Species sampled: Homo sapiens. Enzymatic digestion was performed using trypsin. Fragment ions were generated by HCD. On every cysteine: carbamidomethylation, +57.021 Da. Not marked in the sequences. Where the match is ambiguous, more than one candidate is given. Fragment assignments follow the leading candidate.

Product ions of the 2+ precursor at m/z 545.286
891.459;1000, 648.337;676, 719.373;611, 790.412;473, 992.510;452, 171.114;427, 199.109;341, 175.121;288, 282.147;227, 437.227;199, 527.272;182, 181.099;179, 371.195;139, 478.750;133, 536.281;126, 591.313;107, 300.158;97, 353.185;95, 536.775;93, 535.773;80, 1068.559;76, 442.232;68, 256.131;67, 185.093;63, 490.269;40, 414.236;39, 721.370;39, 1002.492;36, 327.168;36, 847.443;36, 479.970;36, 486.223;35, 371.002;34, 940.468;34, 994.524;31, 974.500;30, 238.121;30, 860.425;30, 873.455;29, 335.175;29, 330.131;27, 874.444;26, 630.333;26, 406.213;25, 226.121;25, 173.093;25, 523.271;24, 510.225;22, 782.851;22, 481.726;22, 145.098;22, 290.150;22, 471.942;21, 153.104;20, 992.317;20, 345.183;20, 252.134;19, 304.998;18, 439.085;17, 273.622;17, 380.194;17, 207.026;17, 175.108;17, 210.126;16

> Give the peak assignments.
ion	m/z
y9	891.459
y6	648.337
y7	719.373
y8	790.412
y10	992.510
a2	171.114
b2	199.109
y1	175.121
b3-H2O	282.147
y9-H2O^2	437.227
b2-H2O	181.099
b4	371.195
p-H2O^2	536.281
y5	591.313
b3	300.158
b4-H2O	353.185
p-NH3^2	536.775
b5	442.232
y4	490.269
a5	414.236
y10-H2O	974.500
y9-H2O	873.455
y9-NH3	874.444
y6-H2O	630.333
int TA	173.093
int TA-CO	145.098
y2	290.150

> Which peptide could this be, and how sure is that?
PTTAAGTSLDR
Probability correct: 99%

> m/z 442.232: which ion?
The ion b5 accounts for m/z 442.232: the first 5 residues (PTTAA), charge 1+.

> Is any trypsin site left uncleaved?
None present.

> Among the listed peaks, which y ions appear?
y1, y2, y4, y5, y6, y7, y8, y9 and y10.